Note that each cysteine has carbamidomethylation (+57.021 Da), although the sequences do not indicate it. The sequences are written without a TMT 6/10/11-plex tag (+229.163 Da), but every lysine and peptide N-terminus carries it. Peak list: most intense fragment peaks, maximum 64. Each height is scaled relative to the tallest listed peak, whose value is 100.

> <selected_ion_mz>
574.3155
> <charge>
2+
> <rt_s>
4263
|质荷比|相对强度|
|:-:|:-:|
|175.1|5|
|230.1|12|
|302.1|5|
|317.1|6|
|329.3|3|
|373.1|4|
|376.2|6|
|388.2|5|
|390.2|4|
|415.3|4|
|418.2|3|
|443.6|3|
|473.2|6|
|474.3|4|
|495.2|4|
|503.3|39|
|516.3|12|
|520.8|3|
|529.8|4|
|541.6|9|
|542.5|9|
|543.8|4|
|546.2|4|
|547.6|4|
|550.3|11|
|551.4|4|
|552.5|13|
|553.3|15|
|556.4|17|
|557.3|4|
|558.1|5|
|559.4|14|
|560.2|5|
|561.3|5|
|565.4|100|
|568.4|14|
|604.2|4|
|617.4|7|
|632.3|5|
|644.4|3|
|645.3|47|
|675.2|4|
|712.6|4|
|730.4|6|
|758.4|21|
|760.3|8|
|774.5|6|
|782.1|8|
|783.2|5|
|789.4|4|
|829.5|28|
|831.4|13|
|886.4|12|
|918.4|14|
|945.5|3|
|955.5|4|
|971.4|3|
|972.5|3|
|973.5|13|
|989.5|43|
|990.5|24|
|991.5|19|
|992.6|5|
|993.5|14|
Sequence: SAQELAGSR - 99%
Theoretical neutral mass: 1146.6196 Da
Intensity explained: 49%
Bond coverage: 8 of 8
Protein match: Hydroxymethylglutaryl-CoA synthase, mitochondrial (Hmgcs2, P22791)
Protein positions: 398-406
Taxon: Rattus norvegicus
Neutral mass: 1146.616 Da
Termini: one end was not made by the enzyme
Residues whose order the peaks leave open: none
Ion assignments: parent-18^2+ at 565.4, b4 at 645.3, y5 at 503.3, b6 at 829.5, b5 at 758.4, b8 at 973.5, y8 at 831.4, b3 at 516.3, b7 at 886.4, y7 at 760.3, a4 at 617.4, a5 at 730.4, b1 at 317.1, b2 at 388.2, y3-17 at 302.1, y6 at 632.3, y1 at 175.1, y4 at 390.2, y4-17 at 373.1, b8-18 at 955.5, a8 at 945.5

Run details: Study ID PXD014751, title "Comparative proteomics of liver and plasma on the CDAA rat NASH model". The sample originates from Rattus norvegicus. The peptides come from proteins digested with trypsin. The spectra come from Orbitrap Fusion Lumos, and fragmentation was by CID. Fragments were measured at unit resolution, so match them within 0.5 m/z.